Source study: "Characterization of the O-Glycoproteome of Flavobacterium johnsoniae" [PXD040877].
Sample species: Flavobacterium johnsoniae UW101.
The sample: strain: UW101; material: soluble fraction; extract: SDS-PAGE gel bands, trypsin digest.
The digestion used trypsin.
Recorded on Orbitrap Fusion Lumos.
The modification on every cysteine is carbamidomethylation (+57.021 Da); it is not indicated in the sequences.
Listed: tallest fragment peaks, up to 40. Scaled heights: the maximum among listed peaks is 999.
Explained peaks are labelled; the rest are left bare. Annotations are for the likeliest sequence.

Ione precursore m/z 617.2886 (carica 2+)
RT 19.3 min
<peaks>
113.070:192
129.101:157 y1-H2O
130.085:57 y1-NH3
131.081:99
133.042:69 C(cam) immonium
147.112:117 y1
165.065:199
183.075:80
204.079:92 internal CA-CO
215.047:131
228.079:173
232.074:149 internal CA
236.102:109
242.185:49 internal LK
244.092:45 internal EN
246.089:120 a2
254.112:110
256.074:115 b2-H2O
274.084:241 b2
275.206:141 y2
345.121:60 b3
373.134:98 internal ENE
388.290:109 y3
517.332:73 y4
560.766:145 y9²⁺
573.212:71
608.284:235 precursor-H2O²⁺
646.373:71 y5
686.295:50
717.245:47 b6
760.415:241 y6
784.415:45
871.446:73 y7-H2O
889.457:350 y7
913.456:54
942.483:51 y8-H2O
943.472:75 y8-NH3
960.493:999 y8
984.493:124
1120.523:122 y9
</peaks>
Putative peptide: [Acetyl]-ACAENEELKK, probability 85%
Modifications: acetylation on the N-terminus; Calculated monoisotopic mass: 1232.5707 Da; Precursor mass error: -6.5 ppm; Bonds covered: 9 of 9; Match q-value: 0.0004; From protein: Alanine dehydrogenase (Fjoh_0022, A5FP13); Position in protein: 332-341; Neutral mass: 1232.563 Da